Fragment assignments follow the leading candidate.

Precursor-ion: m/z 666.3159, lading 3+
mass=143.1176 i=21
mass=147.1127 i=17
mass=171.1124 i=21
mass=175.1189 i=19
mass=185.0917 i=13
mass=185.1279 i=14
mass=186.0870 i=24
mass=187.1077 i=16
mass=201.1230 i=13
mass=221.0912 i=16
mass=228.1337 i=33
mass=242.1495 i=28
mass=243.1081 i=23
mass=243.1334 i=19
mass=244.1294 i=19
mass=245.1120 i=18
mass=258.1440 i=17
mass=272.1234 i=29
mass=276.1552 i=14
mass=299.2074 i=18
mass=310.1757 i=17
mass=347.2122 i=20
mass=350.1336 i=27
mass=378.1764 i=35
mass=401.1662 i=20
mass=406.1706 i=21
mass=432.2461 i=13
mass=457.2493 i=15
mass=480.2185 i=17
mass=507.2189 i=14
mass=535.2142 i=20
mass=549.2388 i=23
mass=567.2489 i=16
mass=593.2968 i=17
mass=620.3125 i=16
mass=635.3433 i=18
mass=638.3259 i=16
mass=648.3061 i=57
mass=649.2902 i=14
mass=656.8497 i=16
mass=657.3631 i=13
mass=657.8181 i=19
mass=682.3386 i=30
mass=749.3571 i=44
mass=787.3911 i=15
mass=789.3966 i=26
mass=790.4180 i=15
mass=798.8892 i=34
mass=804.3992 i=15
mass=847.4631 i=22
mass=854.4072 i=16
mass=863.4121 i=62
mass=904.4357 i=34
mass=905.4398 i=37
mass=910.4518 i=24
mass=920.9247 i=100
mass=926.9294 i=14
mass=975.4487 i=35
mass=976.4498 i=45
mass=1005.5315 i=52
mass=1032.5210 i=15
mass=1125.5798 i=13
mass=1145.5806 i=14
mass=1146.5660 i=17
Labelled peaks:
147.1127 y1
244.1294 a2
258.1440 y2-H2O
272.1234 b2
276.1552 y2
401.1662 b3
432.2461 y4
682.3386 y6
749.3571 y13^2
798.8892 y14^2
854.4072 y15-H2O^2
863.4121 y15^2
910.4518 y8
920.9247 y16^2
1125.5798 y10
Peptide call: (+57.02)-VDEVNEESKEVSYGVEK (75%); else another sequence or form (25%)

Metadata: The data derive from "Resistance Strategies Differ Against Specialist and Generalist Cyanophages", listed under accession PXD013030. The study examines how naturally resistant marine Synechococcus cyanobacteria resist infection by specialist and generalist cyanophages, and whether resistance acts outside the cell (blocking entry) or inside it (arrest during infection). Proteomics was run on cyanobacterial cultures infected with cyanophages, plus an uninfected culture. Sample conditions: organism: Synechococcus; treatment: cyanophage infection. Digested with trypsin. How were the spectra acquired? On Q Exactive, using HCD.